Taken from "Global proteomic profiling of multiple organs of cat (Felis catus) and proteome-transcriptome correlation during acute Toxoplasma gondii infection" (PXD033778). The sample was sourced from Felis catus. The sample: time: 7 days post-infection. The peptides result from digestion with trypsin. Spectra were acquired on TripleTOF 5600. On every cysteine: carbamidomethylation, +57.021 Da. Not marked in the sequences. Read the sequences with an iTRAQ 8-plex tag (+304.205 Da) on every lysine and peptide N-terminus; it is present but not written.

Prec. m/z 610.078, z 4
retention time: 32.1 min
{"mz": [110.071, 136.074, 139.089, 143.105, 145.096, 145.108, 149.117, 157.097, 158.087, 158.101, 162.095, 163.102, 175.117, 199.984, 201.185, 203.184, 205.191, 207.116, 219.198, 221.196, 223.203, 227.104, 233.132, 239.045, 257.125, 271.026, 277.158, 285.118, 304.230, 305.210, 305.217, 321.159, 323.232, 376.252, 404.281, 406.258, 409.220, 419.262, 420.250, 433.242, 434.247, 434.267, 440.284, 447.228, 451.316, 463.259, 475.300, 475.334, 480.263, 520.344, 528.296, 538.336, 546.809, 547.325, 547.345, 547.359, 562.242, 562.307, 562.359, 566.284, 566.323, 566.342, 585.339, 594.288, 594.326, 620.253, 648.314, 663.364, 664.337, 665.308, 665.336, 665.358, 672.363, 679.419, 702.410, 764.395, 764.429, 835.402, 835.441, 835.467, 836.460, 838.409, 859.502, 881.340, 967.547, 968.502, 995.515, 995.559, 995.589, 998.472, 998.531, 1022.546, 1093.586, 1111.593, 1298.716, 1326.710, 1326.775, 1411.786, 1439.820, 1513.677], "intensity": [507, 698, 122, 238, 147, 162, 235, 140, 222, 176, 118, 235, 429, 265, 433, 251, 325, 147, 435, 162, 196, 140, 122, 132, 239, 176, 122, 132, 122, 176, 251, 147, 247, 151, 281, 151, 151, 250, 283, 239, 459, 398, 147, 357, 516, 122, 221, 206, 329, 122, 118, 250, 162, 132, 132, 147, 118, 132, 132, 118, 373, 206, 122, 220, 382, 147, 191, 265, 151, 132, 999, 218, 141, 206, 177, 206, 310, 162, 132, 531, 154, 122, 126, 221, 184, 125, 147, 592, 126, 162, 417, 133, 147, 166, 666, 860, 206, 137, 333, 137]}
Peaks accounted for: y6 665.336, b8 1326.710, imm Y 136.074, a8 1298.716, b5 995.559, imm H 110.071, b1 434.247, y1 175.117, b9 1439.820, y4 480.263, internal ANA 257.125, y5 594.288, y7 764.395, y6-NH3 648.314, a5 967.547, y10 1111.593, b6^2+ 546.809, a1 406.258, y3 409.220, y2-NH3 321.159, b2 547.345, y8 835.441
Ranking:
1) ELYERPPHLYAVANAAYR	secure
PTMs: only the fixed ones | Elemental formula: C105[13C]7H169N30[15N]O30 | Calculated monoisotopic mass: 2436.2857 Da | Share of listed intensity explained: 33% | Cleavages seen: 13 of 17 | Measured neutral mass: 2436.283 Da